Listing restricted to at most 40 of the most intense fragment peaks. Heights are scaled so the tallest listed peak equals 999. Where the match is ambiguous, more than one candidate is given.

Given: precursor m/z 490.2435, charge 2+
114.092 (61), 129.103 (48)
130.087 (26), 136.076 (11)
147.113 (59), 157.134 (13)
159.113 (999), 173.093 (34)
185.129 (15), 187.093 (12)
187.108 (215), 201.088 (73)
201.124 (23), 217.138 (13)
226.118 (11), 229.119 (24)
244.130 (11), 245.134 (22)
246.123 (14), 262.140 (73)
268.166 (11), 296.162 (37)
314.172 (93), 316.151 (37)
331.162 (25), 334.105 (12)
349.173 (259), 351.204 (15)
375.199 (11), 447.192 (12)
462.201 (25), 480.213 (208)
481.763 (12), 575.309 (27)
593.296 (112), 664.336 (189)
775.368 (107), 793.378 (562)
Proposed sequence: SVEALMSDK - 0.99
Formula: C40H70N10O16S; Monoisotopic mass: 978.4692 Da; Error: +3.3 ppm; Matched intensity: 95%; From protein: Homeobox protein MSX-2 (MSX2, P35548); Protein positions: 48-56; Taxon: Homo sapiens; Neutral mass: 978.472 Da; Residues whose order the peaks leave open: S1-V2
What each peak is:
147.113,y1
262.140,y2
349.173,y3
480.213,y4
593.296,y5
664.336,y6
793.378,y7
187.108,b2
316.151,b3
129.103,y1-H2O
130.087,y1-NH3
244.130,y2-H2O
331.162,y3-H2O
462.201,y4-H2O
775.368,y7-H2O
159.113,a2
157.134,internal AL-CO
173.093,internal EA-CO
185.129,internal AL
201.088,internal EA
201.124,internal VE-CO
217.138,internal LM-CO
229.119,internal VE
245.134,internal LM
296.162,internal EAL-H2O
314.172,internal EAL
334.105,internal MSD
447.192,internal LMSD

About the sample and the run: The sample originates from Homo sapiens. Which fragmentation method? HCD.